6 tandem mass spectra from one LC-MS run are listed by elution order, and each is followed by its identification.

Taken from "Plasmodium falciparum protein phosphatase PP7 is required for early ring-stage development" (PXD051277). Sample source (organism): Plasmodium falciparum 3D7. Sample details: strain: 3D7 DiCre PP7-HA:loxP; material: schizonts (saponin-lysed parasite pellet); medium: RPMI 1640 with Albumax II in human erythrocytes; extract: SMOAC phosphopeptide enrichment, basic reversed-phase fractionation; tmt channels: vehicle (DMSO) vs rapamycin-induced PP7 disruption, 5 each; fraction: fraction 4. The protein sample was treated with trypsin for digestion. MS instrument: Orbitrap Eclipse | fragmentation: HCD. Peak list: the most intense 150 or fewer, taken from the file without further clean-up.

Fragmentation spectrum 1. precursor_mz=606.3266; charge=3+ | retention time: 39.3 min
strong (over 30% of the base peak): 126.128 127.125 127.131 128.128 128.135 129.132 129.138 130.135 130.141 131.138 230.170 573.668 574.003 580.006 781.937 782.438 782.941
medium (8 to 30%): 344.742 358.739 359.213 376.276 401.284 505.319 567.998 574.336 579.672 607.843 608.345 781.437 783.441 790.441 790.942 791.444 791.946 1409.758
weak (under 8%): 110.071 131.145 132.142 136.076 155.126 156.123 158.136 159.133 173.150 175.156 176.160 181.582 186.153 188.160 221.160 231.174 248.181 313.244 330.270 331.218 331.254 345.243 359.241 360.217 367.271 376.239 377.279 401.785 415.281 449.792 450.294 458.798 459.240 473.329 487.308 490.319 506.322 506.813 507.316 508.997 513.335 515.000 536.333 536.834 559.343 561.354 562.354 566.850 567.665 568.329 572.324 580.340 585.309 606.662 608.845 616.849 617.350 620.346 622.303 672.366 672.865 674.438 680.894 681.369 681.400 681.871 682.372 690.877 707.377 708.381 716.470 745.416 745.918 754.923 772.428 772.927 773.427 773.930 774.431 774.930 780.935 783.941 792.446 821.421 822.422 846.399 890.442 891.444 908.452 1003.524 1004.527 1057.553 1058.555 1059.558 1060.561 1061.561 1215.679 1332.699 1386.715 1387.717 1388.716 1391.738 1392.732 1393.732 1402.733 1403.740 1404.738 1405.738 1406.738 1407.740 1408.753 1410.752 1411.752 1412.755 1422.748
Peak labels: y1 at 376.276, y2 at 505.319, y3 at 620.346, y4 at 707.377, y5 at 821.421, b1 at 359.213, b2 at 716.470, b2^2+ at 358.739, b3^2+ at 415.281, y2-H2O at 487.308, y6-H3PO4 at 890.442, y7-H3PO4 at 1003.524, y8-H3PO4^2+ at 680.894, b4-H3PO4^2+ at 449.792, b5-H3PO4^2+ at 506.813, b8-H3PO4^2+ at 672.366, a1 at 331.218, precursor-H3PO4^3+ at 573.668, intact tag at 230.170, reporter at 126.128, reporter at 127.125, reporter at 127.131, reporter at 128.128, reporter at 128.135, reporter at 129.132, reporter at 129.138, reporter at 130.135, reporter at 130.141, reporter at 131.138, reporter at 131.145, reporter M+1 at 132.142, intact tag M+1 at 231.174, b2^2+ M+1 at 359.241, b1 M+1 at 360.217, y1 M+1 at 377.279, b4-H3PO4^2+ M+1 at 450.294, y2 M+1 at 506.322, b5-H3PO4^2+ M+1 at 507.316, y8-H3PO4^2+ M+1 at 681.400, y4 M+1 at 708.381, y5 M+1 at 822.422, y6-H3PO4 M+1 at 891.444, y7-H3PO4 M+1 at 1004.527
Candidate: [TMT6plex]-EK[TMT6plex]IS[Phospho]NSDEK[TMT6plex] (0.99)
Modifications: a TMT 6/10/11-plex tag on the N-terminus, a TMT 6/10/11-plex tag on K2, phosphorylation on S4 and a TMT 6/10/11-plex tag on K9 | Monoisotopic mass: 1815.9588 Da | Cleavages seen: 8 of 8 | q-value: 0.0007 | From protein: Uncharacterized protein (PF3D7_1467600, A0A144A2Q6)

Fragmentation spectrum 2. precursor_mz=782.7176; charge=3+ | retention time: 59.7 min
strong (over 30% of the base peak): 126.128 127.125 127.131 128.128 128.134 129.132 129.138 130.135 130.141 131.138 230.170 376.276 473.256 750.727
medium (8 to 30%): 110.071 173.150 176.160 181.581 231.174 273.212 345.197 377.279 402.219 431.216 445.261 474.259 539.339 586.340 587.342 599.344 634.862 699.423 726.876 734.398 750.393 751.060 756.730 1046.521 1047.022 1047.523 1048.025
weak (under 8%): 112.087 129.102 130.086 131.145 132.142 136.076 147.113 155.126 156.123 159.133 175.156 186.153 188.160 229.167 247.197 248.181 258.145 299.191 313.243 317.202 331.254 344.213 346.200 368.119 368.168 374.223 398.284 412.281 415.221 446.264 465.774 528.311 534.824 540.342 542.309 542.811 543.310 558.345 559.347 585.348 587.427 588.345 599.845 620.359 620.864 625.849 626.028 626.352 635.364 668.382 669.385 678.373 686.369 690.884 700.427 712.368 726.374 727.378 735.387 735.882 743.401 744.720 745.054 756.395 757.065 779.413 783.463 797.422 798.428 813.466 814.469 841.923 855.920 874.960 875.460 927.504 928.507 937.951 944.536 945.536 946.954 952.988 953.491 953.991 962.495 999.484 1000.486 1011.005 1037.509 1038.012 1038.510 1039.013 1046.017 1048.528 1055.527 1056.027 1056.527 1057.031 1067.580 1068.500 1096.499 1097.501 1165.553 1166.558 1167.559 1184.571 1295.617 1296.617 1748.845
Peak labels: y1 at 376.276, y2 at 539.339, y3 at 668.382, y4 at 797.422, y6 at 999.484, b1 at 345.197, b2 at 402.219, b3 at 473.256, b4 at 586.340, b5 at 699.423, b6 at 813.466, b7 at 927.504, b8^2+ at 542.309, y4-H2O at 779.413, y7-H3PO4 at 1068.500, y8-H3PO4 at 1165.553, b12-H3PO4^2+ at 726.374, a1 at 317.202, a2 at 374.223, a3 at 445.261, a4 at 558.345, imm(R-NH3) at 112.087, imm(Y) at 136.076, intact tag at 230.170, reporter at 126.128, reporter at 127.125, reporter at 127.131, reporter at 128.128, reporter at 128.134, reporter at 129.132, reporter at 129.138, reporter at 130.135, reporter at 130.141, reporter at 131.138, reporter at 131.145, reporter M+1 at 132.142, intact tag M+1 at 231.174, b1 M+1 at 346.200, y1 M+1 at 377.279, a3 M+1 at 446.264, b3 M+1 at 474.259, y2 M+1 at 540.342, b8^2+ M+1 at 542.811, b8^2+ M+2 at 543.310, a4 M+1 at 559.347, b4 M+1 at 587.342, b4 M+2 at 588.345, y3 M+1 at 669.385, b5 M+1 at 700.427, y4 M+1 at 798.428, b6 M+1 at 814.469, b7 M+1 at 928.507, y6 M+1 at 1000.486
Candidate: [TMT6plex]-DGAIINNRPS[Phospho]SDEEYK[TMT6plex] (0.90); alternatively [TMT6plex]-DGAIINNRPSS[Phospho]DEEYK[TMT6plex] (0.10)
Modifications: a TMT 6/10/11-plex tag on the N-terminus, phosphorylation on S10 and a TMT 6/10/11-plex tag on K16 | Monoisotopic mass: 2345.1306 Da | Cleavages seen: 13 of 15 | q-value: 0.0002 | From protein: Niemann-Pick type C1-related protein (NCR1, Q8I266)

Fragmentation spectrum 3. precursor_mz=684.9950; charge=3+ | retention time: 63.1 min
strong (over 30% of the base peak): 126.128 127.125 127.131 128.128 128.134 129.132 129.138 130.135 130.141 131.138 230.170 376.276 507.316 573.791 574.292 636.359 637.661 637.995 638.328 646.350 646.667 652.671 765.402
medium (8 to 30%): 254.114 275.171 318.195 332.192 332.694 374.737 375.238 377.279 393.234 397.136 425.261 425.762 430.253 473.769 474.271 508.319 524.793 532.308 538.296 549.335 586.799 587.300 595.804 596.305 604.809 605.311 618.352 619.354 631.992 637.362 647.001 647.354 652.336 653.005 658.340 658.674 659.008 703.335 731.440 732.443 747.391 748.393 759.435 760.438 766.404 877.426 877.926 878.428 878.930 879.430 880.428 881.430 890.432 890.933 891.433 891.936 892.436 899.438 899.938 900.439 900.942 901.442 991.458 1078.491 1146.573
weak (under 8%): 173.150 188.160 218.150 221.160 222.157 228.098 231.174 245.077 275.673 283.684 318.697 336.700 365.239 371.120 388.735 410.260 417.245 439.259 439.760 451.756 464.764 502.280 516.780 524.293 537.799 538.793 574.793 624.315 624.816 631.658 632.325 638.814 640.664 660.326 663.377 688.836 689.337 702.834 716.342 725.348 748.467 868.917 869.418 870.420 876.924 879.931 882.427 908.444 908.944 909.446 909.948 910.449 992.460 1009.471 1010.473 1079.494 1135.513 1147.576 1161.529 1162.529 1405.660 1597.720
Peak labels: y1 at 376.276, y2 at 507.316, y3 at 636.359, y4 at 765.402, y5 at 880.428, y6 at 1009.471, b1 at 393.234, b2 at 549.335, b2^2+ at 275.171, b3 at 663.377, b3^2+ at 332.192, b4^2+ at 388.735, b5^2+ at 439.259, y3-H2O at 618.352, y4-H2O at 747.391, y6-H2O at 991.458, y7-H3PO4 at 1078.491, b2-NH3 at 532.308, b3-NH3 at 646.350, b4-NH3 at 759.435, b5-H2O^2+ at 430.253, b6-H3PO4^2+ at 473.769, b7-H3PO4^2+ at 538.296, b8-H3PO4^2+ at 595.804, b9-H3PO4^2+ at 660.326, a1 at 365.239, precursor-H3PO4^3+ at 652.336, intact tag at 230.170, reporter at 126.128, reporter at 127.125, reporter at 127.131, reporter at 128.128, reporter at 128.134, reporter at 129.132, reporter at 129.138, reporter at 130.135, reporter at 130.141, reporter at 131.138, intact tag M+1 at 231.174, b2^2+ M+1 at 275.673, b3^2+ M+1 at 332.694, y1 M+1 at 377.279, b5^2+ M+1 at 439.760, b6-H3PO4^2+ M+1 at 474.271, y2 M+1 at 508.319, b7-H3PO4^2+ M+1 at 538.793, b8-H3PO4^2+ M+1 at 596.305, y3-H2O M+1 at 619.354, y3 M+1 at 637.362, b3-NH3 M+1 at 647.354, y4-H2O M+1 at 748.393, b4-NH3 M+1 at 760.438, y4 M+1 at 766.404, y5 M+1 at 881.430, y5 M+2 at 882.427, y6-H2O M+1 at 992.460, y6 M+1 at 1010.473, y7-H3PO4 M+1 at 1079.494
Candidate: [TMT6plex]-YRNITS[Phospho]EDEEMK[TMT6plex] (0.90); alternatively [TMT6plex]-YRNIT[Phospho]SEDEEMK[TMT6plex] (0.10)
Modifications: a TMT 6/10/11-plex tag on the N-terminus, phosphorylation on S6 and a TMT 6/10/11-plex tag on K12 | Monoisotopic mass: 2051.9641 Da | Cleavages seen: 11 of 11 | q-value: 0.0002 | From protein: FHA domain-containing protein, putative (PF3D7_1307800, Q8IEN7)

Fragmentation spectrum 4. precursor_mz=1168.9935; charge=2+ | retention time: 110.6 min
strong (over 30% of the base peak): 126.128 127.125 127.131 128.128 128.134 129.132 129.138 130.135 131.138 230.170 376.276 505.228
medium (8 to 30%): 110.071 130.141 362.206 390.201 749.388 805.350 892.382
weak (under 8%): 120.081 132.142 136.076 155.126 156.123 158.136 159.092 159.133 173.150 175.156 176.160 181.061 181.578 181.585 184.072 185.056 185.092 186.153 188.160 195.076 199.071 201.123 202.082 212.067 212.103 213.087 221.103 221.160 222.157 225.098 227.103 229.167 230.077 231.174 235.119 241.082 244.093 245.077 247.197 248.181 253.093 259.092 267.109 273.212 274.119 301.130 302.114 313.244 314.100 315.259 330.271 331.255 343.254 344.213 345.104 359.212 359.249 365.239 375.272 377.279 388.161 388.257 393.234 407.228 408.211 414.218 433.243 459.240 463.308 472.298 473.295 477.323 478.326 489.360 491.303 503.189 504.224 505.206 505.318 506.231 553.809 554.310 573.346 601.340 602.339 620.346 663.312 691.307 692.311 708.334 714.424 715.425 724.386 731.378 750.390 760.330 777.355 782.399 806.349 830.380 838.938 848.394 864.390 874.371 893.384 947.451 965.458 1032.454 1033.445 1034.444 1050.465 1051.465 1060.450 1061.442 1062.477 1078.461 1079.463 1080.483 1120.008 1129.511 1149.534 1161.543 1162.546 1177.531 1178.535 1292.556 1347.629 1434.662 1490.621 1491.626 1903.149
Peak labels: y1 at 376.276, y2 at 491.303, y3 at 620.346, y4 at 749.388, b1 at 390.201, b2 at 505.228, b3 at 691.307, b4 at 805.350, b5 at 892.382, b6 at 1078.461, b7 at 1177.531, b8 at 1292.556, y1-NH3 at 359.249, y2-H2O at 473.295, y3-H2O at 602.339, y4-H2O at 731.378, y6-H3PO4 at 947.451, y7-H3PO4 at 1062.477, y8-H3PO4 at 1161.543, y9-H3PO4 at 1347.629, y10-H3PO4 at 1434.662, b5-H2O at 874.371, b6-H2O at 1060.450, b10-H3PO4 at 1490.621, a1 at 362.206, a3 at 663.312, a4 at 777.355, a5 at 864.390, a6 at 1050.465, a7 at 1149.534, precursor-H3PO4^2+ at 1120.008, internal NS-H2O at 184.072, internal NS at 202.082, internal EE-H2O at 241.082, internal DE at 245.077, internal EE at 259.092, internal SW at 274.119, internal WN at 301.130, internal DW at 302.114, internal WNS at 388.161, internal DWNS at 503.189, imm(W) at 159.092, intact tag at 230.170, reporter at 126.128, reporter at 127.125, reporter at 127.131, reporter at 128.128, reporter at 128.134, reporter at 129.132, reporter at 129.138, reporter at 130.135, reporter at 130.141, reporter at 131.138, reporter M+1 at 132.142, intact tag M+1 at 231.174, y1 M+1 at 377.279, b2 M+1 at 506.231, b3 M+1 at 692.311, y4 M+1 at 750.390, b4 M+1 at 806.349, b5 M+1 at 893.384, a6 M+1 at 1051.465, b6 M+1 at 1079.463, y8-H3PO4 M+1 at 1162.546, b7 M+1 at 1178.535, b10-H3PO4 M+1 at 1491.626
Candidate: [TMT6plex]-C[Carbamidomethyl]DWNSWVDT[Phospho]DEEDK[TMT6plex] (0.99)
Modifications: a TMT 6/10/11-plex tag on the N-terminus, carbamidomethylation on C1, phosphorylation on T9 and a TMT 6/10/11-plex tag on K14 | Monoisotopic mass: 2335.9710 Da | Cleavages seen: 12 of 13 | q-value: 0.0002 | From protein: HSP90 co-chaperone p23 (PF3D7_1453700, Q8IKU1)

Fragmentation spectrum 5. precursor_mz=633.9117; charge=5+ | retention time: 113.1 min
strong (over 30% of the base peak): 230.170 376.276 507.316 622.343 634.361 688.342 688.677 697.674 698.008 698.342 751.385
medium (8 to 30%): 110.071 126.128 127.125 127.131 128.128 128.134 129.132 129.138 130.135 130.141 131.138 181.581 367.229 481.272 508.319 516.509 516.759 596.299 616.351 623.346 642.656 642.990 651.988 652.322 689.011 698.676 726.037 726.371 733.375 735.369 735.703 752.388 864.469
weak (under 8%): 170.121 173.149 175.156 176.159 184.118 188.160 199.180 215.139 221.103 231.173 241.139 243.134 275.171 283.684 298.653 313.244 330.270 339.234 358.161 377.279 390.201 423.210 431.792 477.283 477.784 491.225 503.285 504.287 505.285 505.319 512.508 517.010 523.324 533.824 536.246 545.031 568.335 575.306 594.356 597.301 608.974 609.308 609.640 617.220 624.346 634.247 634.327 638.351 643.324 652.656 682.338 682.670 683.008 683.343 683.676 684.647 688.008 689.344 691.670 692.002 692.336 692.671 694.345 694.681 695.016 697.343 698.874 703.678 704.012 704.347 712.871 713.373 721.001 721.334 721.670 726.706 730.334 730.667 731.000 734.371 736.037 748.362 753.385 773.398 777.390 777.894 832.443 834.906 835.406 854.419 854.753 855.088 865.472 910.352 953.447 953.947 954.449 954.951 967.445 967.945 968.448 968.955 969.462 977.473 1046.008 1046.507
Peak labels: y1 at 376.276, y2 at 507.316, y3 at 622.343, y4 at 751.385, y5 at 864.469, b1 at 367.229, b1^2+ at 184.118, b2 at 481.272, b2^2+ at 241.139, b3 at 596.299, b3^2+ at 298.653, b4^2+ at 477.283, b5^2+ at 533.824, b7^2+ at 697.343, b12^3+ at 684.647, b13^3+ at 730.334, y4-H2O at 733.375, b6-H3PO4^2+ at 568.335, b8-H3PO4^2+ at 712.871, b9-H3PO4^2+ at 777.390, b10-H3PO4^2+ at 834.906, b12-H3PO4^2+ at 977.473, b13-H3PO4^2+ at 1046.008, a1 at 339.234, internal LE-CO at 215.139, internal LE at 243.134, internal LED at 358.161, internal REH at 423.210, internal K[TMT6plex]LS[Phospho] at 638.351, imm(H) at 110.071, intact tag at 230.170, reporter at 126.128, reporter at 127.125, reporter at 127.131, reporter at 128.128, reporter at 128.134, reporter at 129.132, reporter at 129.138, reporter at 130.135, reporter at 130.141, reporter at 131.138, intact tag M+1 at 231.173, y1 M+1 at 377.279, b4^2+ M+1 at 477.784, y2 M+1 at 508.319, b3 M+1 at 597.301, y3 M+1 at 623.346, y3 M+2 at 624.346, b8-H3PO4^2+ M+1 at 713.373, b13^3+ M+1 at 730.667, b13^3+ M+2 at 731.000, y4 M+1 at 752.388, y4 M+2 at 753.385, b9-H3PO4^2+ M+1 at 777.894, b10-H3PO4^2+ M+1 at 835.406, y5 M+1 at 865.472, b13-H3PO4^2+ M+1 at 1046.507
Candidate: [TMT6plex]-HNDK[TMT6plex]LS[Phospho]C[Carbamidomethyl]EEDREHILEDMK[TMT6plex] (0.99)
Modifications: a TMT 6/10/11-plex tag on the N-terminus, a TMT 6/10/11-plex tag on K4, phosphorylation on S6, carbamidomethylation on C7 and a TMT 6/10/11-plex tag on K19 | Monoisotopic mass: 3164.5240 Da | Cleavages seen: 13 of 18 | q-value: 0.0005 | From protein: Zinc finger protein, putative (PF3D7_0519600, Q8I3R4)

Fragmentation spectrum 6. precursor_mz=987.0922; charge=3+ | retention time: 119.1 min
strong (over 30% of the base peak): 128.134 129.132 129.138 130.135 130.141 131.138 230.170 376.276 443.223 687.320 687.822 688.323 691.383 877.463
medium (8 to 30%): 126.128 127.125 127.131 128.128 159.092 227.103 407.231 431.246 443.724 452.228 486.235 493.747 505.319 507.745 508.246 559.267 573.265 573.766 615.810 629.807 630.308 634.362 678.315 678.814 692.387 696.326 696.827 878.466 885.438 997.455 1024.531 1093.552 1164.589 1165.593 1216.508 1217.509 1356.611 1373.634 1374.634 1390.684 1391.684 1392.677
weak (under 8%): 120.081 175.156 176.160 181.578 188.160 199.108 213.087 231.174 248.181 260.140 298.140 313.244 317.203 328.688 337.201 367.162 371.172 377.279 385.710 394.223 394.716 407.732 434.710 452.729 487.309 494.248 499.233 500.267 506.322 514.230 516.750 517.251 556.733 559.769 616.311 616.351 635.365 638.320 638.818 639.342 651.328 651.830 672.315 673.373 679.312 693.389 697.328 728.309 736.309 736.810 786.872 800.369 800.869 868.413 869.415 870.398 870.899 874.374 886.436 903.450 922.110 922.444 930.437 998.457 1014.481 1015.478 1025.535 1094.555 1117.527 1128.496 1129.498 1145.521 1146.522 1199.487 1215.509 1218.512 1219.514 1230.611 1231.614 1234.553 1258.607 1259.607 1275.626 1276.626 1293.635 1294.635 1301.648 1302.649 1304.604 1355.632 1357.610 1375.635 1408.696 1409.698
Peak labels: y1 at 376.276, y2 at 505.319, y3 at 634.362, y4 at 691.383, y5 at 877.463, y6 at 1024.531, b1 at 317.203, b2 at 431.246, b7^2+ at 556.733, b10^2+ at 736.309, y2-H2O at 487.309, y3-H2O at 616.351, y4-H2O at 673.373, y7-H3PO4 at 1093.552, y8-H3PO4 at 1164.589, y9-H3PO4 at 1293.635, y10-H3PO4 at 1390.684, y15-H3PO4^2+ at 997.455, b3-H3PO4 at 500.267, b4-H3PO4^2+ at 328.688, b5-H3PO4^2+ at 385.710, b6-H3PO4 at 885.438, b6-H3PO4^2+ at 443.223, b7-H3PO4 at 1014.481, b7-H3PO4^2+ at 507.745, b8-H3PO4 at 1145.521, b8-H3PO4^2+ at 573.265, b9-H3PO4 at 1258.607, b9-H3PO4^2+ at 629.807, b10-H3PO4 at 1373.634, b10-H3PO4^2+ at 687.320, b12-H3PO4^2+ at 800.369, internal PE-CO at 199.108, internal DP at 213.087, internal PE at 227.103, internal PEA at 298.140, imm(F) at 120.081, imm(W) at 159.092, intact tag at 230.170, reporter at 126.128, reporter at 127.125, reporter at 127.131, reporter at 128.128, reporter at 128.134, reporter at 129.132, reporter at 129.138, reporter at 130.135, reporter at 130.141, reporter at 131.138, intact tag M+1 at 231.174, y1 M+1 at 377.279, b6-H3PO4^2+ M+1 at 443.724, y2 M+1 at 506.322, b7-H3PO4^2+ M+1 at 508.246, b8-H3PO4^2+ M+1 at 573.766, b9-H3PO4^2+ M+1 at 630.308, y3 M+1 at 635.365, b10-H3PO4^2+ M+1 at 687.822, b10-H3PO4^2+ M+2 at 688.323, y4 M+1 at 692.387, y4 M+2 at 693.389, b10^2+ M+1 at 736.810, b12-H3PO4^2+ M+1 at 800.869, y5 M+1 at 878.466, b6-H3PO4 M+1 at 886.436, b7-H3PO4 M+1 at 1015.478, y6 M+1 at 1025.535, y7-H3PO4 M+1 at 1094.555, b8-H3PO4 M+1 at 1146.522, y8-H3PO4 M+1 at 1165.593, b9-H3PO4 M+1 at 1259.607, y9-H3PO4 M+1 at 1294.635, b10-H3PO4 M+1 at 1374.634, b10-H3PO4 M+2 at 1375.635, y10-H3PO4 M+1 at 1391.684, y10-H3PO4 M+2 at 1392.677
Candidate: [TMT6plex]-SNS[Phospho]RNDEMLDPEAS[Phospho]FWGEEK[TMT6plex] (0.98)
Modifications: a TMT 6/10/11-plex tag on the N-terminus, phosphorylation on S3, phosphorylation on S14 and a TMT 6/10/11-plex tag on K20 | Monoisotopic mass: 2958.2550 Da | Cleavages seen: 10 of 19 | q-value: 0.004 | From protein: Apical membrane antigen 1 (PF3D7_1133400, Q7KQK5)